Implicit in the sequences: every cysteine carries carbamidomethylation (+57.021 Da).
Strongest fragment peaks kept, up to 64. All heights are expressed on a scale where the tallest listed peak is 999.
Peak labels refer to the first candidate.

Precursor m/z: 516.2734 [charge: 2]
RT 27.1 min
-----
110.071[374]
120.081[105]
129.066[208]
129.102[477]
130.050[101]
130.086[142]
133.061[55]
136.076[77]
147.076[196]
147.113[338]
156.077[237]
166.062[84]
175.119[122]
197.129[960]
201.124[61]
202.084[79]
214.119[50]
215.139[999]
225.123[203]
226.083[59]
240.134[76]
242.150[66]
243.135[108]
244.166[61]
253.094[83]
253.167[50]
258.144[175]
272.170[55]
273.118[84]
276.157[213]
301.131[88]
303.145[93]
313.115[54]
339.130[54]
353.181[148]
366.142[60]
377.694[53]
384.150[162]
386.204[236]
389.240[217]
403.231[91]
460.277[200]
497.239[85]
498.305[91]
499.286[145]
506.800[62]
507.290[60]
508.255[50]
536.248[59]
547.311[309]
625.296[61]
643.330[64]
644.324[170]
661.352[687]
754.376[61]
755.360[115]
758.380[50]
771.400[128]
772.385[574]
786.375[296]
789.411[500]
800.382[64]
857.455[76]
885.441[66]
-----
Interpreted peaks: 129.102 = y1-18 | 130.086 = y1-17 | 147.113 = y1 | 202.084 = int NS | 215.139 = a2 | 225.123 = b2-18 | 242.150 = int IQ | 243.135 = b2 | 258.144 = y2-18 | 273.118 = int NSA | 276.157 = y2 | 353.181 = b3-18 | 386.204 = y7-18(2+) | 389.240 = y3 | 460.277 = y4 | 547.311 = y5 | 625.296 = b6-18 | 644.324 = y6-17 | 661.352 = y6 | 771.400 = y7-18 | 772.385 = y7-17 | 789.411 = y7 | 885.441 = b8
Sequence: EIQNSALEK
Estimated confidence: high
Other possibilities: none
PTMs: none
Formula: C43H74N12O17
Calculated monoisotopic mass: 1030.5295 Da
Precursor error: +2.7 ppm
Explained intensity: 56%
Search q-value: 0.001
From protein: UDP-glucuronosyltransferase (ugt1a1, F1QAF6)
Location: 92-100
Observed mass: 1030.532 Da

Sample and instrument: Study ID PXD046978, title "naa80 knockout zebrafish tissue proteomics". The origin of the sample is Danio rerio. The digestion used trypsin. Spectra were acquired by HCD fragmentation; the instrument was Orbitrap Exploris 480.